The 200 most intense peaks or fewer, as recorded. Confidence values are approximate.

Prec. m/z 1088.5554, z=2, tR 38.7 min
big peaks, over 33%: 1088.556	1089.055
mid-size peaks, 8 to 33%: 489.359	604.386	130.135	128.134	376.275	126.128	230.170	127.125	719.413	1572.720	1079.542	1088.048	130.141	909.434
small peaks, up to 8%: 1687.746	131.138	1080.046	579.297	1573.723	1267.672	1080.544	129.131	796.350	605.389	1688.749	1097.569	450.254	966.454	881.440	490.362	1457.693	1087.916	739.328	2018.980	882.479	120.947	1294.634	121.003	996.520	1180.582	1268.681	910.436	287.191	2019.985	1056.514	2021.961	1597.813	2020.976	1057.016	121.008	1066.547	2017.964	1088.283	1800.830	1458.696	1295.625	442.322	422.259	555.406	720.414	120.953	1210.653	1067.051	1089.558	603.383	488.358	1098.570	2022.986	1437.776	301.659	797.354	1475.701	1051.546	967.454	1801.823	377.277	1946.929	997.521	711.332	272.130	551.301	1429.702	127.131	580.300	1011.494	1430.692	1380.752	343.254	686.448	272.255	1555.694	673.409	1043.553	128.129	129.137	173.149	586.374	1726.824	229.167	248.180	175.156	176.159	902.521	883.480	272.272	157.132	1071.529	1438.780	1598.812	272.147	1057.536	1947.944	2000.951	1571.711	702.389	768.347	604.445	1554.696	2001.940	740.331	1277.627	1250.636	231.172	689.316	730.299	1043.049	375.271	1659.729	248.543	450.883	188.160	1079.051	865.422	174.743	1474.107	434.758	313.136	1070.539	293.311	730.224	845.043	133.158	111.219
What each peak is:
* 126.13 = reporter
* 127.13 = reporter
* 127.13 = reporter
* 128.13 = reporter
* 128.13 = reporter
* 129.13 = reporter
* 129.14 = reporter
* 130.14 = reporter
* 130.14 = reporter
* 131.14 = reporter
* 230.17 = cleaved tag
* 231.17 = cleaved tag isotope
* 287.19 = b(1)
* 376.28 = y(1)
* 377.28 = y(1) isotope
* 422.26 = a(2)
* 450.25 = b(2)
* 489.36 = y(2)
* 490.36 = y(2) isotope
* 551.30 = a(3)
* 579.30 = b(3)
* 580.30 = b(3) isotope
* 586.37 = y(3)-H2O
* 604.39 = y(3)
* 605.39 = y(3) isotope
* 702.39 = y(4)-NH3
* 711.33 = a(4)
* 719.41 = y(4)
* 720.41 = y(4) isotope
* 739.33 = b(4)
* 740.33 = b(4) isotope
* 796.35 = b(5)
* 797.35 = b(5) isotope
* 881.44 = a(6)
* 882.48 = y(5)
* 883.48 = y(5) isotope
* 909.43 = b(6)
* 910.44 = b(6) isotope
* 966.45 = b(7)
* 967.45 = b(7) isotope
* 996.52 = y(6)
* 997.52 = y(6) isotope
* 1051.55 = a(8)
* 1079.54 = b(8)
* 1080.54 = b(8) isotope
* 1088.56 = p^2+
* 1089.06 = p^2+ isotope
* 1089.56 = p^2+ 2nd isotope
* 1097.57 = y(7)
* 1098.57 = y(7) isotope
* 1180.58 = b(9)
* 1210.65 = y(8)
* 1250.64 = y(9)-NH3
* 1267.67 = y(9)
* 1268.68 = y(9) isotope
* 1294.63 = b(10)
* 1380.75 = y(10)
* 1429.70 = a(11)
* 1437.78 = y(11)
* 1438.78 = y(11) isotope
* 1457.69 = b(11)
* 1458.70 = b(11) isotope
* 1554.70 = b(12)-H2O
* 1555.69 = b(12)-NH3
* 1572.72 = b(12)
* 1573.72 = b(12) isotope
* 1597.81 = y(12)
* 1598.81 = y(12) isotope
* 1687.75 = b(13)
* 1688.75 = b(13) isotope
* 1800.83 = b(14)
* 1801.82 = b(14) isotope
Putative peptide: [TMT6plex]-GYEC[Carbamidomethyl]GIGLTNYN[Deamidated]DIK[TMT6plex] (very high, 99%)
Chemical formula: C90[13C]8H152N20[15N]2O31S; Mass error: +1.8 ppm; Bonds covered: 14 of 14; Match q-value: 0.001; Protein match: Translation initiation factor IF-2 (infB, A0A6P1ZGM7); Protein positions: 944-958; Taxon: Oceanidesulfovibrio marinus; Measured neutral mass: 2175.096 Da

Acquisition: Material from Oceanidesulfovibrio marinus was analysed. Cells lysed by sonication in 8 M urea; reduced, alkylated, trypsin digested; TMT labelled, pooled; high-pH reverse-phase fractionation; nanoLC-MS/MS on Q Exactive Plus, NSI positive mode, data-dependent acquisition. Experimental condition: run type: fraction series; strain: CS1; material: cells. Digestion: trypsin. Fragment spectra were generated by HCD and measured on Q Exactive Plus.